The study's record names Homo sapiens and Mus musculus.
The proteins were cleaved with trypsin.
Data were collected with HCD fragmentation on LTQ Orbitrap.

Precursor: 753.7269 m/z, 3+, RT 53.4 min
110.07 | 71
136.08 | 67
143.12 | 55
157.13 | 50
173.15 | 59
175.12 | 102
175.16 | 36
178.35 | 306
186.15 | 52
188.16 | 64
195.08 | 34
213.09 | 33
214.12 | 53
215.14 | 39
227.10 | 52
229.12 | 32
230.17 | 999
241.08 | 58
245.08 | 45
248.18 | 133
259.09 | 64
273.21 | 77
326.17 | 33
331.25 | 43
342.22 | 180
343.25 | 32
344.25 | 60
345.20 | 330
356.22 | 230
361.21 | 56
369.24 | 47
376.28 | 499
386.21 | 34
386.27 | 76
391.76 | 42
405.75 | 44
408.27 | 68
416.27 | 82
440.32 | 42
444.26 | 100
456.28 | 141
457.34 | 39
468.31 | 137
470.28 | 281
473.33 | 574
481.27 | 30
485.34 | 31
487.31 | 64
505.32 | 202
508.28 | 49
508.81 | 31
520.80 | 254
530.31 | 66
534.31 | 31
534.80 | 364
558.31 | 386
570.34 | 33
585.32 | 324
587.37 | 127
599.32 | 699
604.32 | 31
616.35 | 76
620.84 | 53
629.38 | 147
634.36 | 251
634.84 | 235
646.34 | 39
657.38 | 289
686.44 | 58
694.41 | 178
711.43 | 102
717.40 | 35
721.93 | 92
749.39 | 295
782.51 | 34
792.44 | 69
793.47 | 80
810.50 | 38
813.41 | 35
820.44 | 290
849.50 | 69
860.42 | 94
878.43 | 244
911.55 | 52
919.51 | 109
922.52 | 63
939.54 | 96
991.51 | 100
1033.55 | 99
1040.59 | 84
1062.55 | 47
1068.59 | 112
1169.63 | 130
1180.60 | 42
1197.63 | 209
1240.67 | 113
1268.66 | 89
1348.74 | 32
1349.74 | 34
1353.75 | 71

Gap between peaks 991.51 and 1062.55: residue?
gap=71.04; residue=alanine (A); residue mass=71.04

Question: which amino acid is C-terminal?
Lysine (K).

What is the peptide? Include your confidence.
(+229.16)-RVPEVEEEALEDEEK(+229.16)
Probability correct: 99%
Also possible: nothing close

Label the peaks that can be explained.
| m/z | ion |
|---|---|
| 230.17 | tag ion |
| 599.32 | b8^2 |
| 376.28 | y1 |
| 534.80 | b7^2 |
| 749.39 | y4 |
| 470.28 | b6^2 |
| 634.36 | y3 |
| 878.43 | y5 |
| 634.84 | b9^2 |
| 356.22 | b4^2 |
| 1197.63 | b8 |
| 505.32 | y2 |
| 694.41 | b4-17 |
| 468.31 | b2-17 |
| 1169.63 | a8 |
| 1240.67 | a9 |
| 1068.59 | b7 |
| 711.43 | b4 |
| 991.51 | y6 |
| 939.54 | b6 |
| 860.42 | y5-18 |
| 1268.66 | b9 |
| 1040.59 | a7 |
| 793.47 | b5-17 |
| 616.35 | y3-18 |
| 386.27 | b1 |
| 487.31 | y2-18 |
| 922.52 | b6-17 |
| 911.55 | a6 |
| 1062.55 | y7 |
| 405.75 | b5^2 |
| 1180.60 | b8-17 |
| 457.34 | a2 |
| 810.50 | b5 |
| 813.41 | b12^2 |
| 782.51 | a5 |
| 326.17 | int(VPE) |
| 485.34 | b2 |